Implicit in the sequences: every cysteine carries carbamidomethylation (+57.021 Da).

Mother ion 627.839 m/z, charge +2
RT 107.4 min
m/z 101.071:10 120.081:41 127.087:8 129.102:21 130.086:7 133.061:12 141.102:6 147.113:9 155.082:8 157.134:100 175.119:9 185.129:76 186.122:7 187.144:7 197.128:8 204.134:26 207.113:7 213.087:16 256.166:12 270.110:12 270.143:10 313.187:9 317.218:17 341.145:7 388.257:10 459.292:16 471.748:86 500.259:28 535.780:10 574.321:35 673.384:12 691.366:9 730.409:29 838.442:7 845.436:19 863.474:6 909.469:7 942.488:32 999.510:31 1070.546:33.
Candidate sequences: no reliable match
Neutral mass: 1253.663 Da

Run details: Conditions of this sample: organism: Synechococcus; treatment: cyanophage infection. Proteolytic enzyme: trypsin. Which instrument and fragmentation? Q Exactive and HCD.